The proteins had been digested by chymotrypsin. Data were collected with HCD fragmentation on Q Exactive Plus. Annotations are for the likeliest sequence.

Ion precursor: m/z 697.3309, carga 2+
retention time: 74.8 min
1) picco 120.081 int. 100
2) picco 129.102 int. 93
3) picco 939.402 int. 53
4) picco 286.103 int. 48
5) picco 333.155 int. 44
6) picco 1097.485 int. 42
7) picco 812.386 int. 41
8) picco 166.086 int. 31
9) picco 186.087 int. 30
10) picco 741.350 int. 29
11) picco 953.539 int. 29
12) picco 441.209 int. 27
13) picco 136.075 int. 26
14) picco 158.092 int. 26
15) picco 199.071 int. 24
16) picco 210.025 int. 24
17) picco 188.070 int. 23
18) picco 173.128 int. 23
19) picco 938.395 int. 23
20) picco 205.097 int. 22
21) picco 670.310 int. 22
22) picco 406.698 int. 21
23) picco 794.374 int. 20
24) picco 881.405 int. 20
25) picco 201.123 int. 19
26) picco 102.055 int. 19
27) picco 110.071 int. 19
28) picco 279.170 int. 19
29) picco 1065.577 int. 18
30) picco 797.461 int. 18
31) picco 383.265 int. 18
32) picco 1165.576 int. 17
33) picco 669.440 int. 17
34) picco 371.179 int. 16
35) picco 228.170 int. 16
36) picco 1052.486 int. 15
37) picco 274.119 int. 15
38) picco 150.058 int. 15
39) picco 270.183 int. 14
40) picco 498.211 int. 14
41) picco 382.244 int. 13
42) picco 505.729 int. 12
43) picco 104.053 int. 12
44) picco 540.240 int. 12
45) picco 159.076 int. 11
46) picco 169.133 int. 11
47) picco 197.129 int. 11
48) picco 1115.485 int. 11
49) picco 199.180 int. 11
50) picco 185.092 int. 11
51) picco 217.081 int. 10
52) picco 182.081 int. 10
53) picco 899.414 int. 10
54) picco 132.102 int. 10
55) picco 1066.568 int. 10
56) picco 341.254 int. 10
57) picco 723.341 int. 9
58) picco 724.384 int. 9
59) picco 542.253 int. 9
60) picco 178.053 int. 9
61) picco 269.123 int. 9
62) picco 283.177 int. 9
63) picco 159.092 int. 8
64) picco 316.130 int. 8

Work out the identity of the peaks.
166.086 y1 +F; 279.170 y2 +L; 542.253 b6; 670.310 b8 +GA; 741.350 b9 +A; 812.386 b10 +A; 899.414 b11 +S; 1115.485 b13 +ES; 723.341 b9-H2O; 794.374 b10-H2O; 881.405 b11-H2O; 1097.485 b13-H2O; 441.209 int. PSGQA; 102.055 immonium E; 120.081 immonium F

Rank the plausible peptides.
TPSGQAGAAASESLF
Assignment confidence: 99%